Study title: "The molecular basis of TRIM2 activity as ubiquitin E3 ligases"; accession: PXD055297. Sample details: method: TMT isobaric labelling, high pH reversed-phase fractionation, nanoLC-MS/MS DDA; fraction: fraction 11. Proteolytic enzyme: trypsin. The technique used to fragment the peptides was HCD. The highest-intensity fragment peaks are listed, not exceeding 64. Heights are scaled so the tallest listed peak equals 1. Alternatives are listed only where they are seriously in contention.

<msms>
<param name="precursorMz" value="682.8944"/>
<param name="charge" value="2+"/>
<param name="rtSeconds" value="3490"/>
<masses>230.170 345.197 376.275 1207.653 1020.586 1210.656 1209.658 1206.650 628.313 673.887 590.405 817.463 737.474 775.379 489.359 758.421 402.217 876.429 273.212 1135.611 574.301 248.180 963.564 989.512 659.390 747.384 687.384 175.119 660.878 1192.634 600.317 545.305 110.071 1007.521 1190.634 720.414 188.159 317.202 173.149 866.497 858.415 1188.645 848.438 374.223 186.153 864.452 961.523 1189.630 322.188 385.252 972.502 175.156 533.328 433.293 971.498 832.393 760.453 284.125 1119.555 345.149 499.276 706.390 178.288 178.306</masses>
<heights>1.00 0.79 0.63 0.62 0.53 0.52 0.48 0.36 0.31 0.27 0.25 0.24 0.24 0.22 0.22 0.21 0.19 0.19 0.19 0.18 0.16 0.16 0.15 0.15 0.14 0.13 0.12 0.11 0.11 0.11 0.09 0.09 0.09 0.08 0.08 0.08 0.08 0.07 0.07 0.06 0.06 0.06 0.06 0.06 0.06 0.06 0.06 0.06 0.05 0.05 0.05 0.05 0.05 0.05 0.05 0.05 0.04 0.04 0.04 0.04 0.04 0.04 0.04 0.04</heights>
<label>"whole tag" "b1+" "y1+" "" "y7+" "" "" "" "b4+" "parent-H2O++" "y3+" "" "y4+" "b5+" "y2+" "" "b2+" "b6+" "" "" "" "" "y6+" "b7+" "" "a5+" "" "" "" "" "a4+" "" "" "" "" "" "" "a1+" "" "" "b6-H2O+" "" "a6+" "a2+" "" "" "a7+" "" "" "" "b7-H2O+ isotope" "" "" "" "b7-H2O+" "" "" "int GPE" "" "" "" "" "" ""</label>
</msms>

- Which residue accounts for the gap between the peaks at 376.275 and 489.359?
  That is a gap of 113.084, so it matches leucine or isoleucine (L/I) (residue mass 113.084).

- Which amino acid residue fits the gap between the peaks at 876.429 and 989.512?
  The step is 113.083; leucine or isoleucine (L/I) has residue mass 113.084 and matches it.

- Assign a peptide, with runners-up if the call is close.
  (tmt)-DGPEFTLK(tmt)
Confidence: 99%
Close rivals: none
Probably co-isolated: (tmt)-AASDIAMTELPPTHPIR (3+, m/z 683.71): y1+ 175.119, y3+ 385.252, b4+ 574.301, b5+ 687.384, y6+ 720.414, b6+ 758.421, y7+ 817.463, b9+ 1119.555